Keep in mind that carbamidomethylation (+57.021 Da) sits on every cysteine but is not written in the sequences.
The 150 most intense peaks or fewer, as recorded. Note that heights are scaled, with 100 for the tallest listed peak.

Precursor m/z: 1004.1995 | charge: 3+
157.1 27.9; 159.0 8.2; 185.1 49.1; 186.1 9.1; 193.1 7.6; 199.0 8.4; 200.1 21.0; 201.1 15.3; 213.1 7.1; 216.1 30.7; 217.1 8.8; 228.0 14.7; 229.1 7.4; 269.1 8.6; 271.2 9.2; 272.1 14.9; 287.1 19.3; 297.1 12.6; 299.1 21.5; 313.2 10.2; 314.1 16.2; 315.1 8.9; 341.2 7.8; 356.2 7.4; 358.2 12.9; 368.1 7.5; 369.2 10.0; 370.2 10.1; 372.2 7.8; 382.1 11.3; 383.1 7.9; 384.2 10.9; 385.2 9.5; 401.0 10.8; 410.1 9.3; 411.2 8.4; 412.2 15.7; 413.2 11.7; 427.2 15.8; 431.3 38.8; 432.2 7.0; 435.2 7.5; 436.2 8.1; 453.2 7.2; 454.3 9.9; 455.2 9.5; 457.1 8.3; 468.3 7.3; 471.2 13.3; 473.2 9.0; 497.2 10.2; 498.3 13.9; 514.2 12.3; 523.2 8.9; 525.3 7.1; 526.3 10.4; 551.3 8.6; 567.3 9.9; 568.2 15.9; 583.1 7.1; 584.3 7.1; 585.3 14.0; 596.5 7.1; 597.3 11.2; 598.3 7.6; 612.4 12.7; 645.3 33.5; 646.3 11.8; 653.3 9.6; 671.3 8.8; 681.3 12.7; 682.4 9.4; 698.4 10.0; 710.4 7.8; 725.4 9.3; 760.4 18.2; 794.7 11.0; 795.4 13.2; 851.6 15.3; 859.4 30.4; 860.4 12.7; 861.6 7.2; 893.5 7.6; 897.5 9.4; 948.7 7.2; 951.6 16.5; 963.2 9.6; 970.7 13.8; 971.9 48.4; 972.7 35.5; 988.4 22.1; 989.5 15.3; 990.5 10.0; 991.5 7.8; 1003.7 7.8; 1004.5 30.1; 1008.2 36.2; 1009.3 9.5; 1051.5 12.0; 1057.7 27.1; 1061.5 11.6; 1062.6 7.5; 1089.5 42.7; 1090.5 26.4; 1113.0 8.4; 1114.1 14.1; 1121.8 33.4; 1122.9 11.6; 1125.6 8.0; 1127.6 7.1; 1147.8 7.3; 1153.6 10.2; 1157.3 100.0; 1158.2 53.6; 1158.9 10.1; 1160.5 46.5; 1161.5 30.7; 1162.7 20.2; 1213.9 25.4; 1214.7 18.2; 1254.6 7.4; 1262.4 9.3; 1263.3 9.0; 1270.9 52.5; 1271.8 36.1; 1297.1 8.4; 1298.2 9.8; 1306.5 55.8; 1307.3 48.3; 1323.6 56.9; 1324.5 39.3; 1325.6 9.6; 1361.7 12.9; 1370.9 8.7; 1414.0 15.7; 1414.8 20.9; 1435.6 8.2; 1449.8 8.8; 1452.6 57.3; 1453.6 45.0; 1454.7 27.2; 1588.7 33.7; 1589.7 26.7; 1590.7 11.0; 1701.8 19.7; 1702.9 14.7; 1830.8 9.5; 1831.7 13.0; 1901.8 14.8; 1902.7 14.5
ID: LASQANIAQVLAELK(+8)EYATEVDVDFVR(+10)
How sure: 0.99
Mods: a heavy SILAC label on K15 and a heavy SILAC label on R27; Formula: C121[13C]12H214N28[15N]6O44; Calculated monoisotopic mass: 3009.5778 Da; Error: -0.4 ppm; Share of listed intensity explained: 51%; Backbone bonds with an ion: 21 of 26; Neutral mass: 3009.577 Da; Stretches of unproven order: L1-S3, V23-D24, F25-R27
Ion assignments:
431.3	y3
216.1	y3^2
645.3	y5
760.4	y6
859.4	y7
988.4	y8
1089.5	y9
1160.5	y10
1323.6	y11
1452.6	y12
1588.7	y13
1701.8	y14
851.6	y14^2
1830.8	y15
1901.8	y16
951.6	y16^2
1008.2	y17^2
1057.7	y18^2
1121.8	y19^2
1157.3	y20^2
1213.9	y21^2
1270.9	y22^2
1306.5	y23^2
272.1	b3
471.2	b5
585.3	b6
698.4	b7
897.5	b9
1435.6	y12-NH3
382.1	b4-H2O
453.2	b5-H2O
681.3	b7-NH3
157.1	a2
372.2	a4
185.1	y1 or b2
568.2	b6-NH3 or y14^3
1414.0	y25^2 or b26^2
432.2	y3 M+1
646.3	y5 M+1
860.4	y7 M+1
989.5	y8 M+1
1090.5	y9 M+1
1161.5	y10 M+1
1324.5	y11 M+1
1453.6	y12 M+1
1589.7	y13 M+1
1702.9	y14 M+1
1831.7	y15 M+1
1902.7	y16 M+1

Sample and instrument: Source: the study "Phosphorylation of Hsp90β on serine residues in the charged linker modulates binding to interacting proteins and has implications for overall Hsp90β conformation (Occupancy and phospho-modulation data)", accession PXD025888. The sample originates from Homo sapiens. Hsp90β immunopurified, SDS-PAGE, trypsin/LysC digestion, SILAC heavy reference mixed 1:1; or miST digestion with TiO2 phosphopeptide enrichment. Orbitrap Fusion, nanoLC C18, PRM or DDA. Instrument for these spectra: Orbitrap Fusion. Fragment masses are of low resolution, good to about 0.5 m/z.